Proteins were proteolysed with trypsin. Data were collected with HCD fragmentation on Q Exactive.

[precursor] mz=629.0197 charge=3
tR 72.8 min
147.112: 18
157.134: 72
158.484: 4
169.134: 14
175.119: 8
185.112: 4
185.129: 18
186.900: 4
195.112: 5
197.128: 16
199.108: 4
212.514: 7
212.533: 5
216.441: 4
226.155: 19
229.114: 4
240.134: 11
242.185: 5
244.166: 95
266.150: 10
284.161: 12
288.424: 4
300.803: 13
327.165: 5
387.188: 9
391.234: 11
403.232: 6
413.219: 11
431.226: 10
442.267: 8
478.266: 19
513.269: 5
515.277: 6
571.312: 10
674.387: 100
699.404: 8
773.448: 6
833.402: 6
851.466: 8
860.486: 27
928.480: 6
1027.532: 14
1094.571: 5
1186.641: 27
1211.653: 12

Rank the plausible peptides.
ALKEEKPTQSVPVSFPK [0.99]

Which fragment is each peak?
674.387 y6 | 244.166 y2 | 157.134 a2 | 1186.641 y11 | 860.486 y8 | 226.155 y2-H2O | 478.266 y4 | 147.112 y1 | 185.129 b2 | 197.128 int. VP | 169.134 int. VP-CO | 284.161 int. SVP | 1211.653 b11 | 391.234 y3 | 431.226 int. PVSF | 571.312 b5 | 266.150 int. SVP-H2O | 387.188 int. KEE | 699.404 b6 | 442.267 b4 | 773.448 y7 | 513.269 int. PTQSV | 242.185 int. LK | 327.165 int. PTQ | 1094.571 b10-H2O | 199.108 int. PT

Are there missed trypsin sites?
Yes, 1: after K3.

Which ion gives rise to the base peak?
It is y6 at m/z 674.387: the last 6 residues (PVSFPK), charge 1+.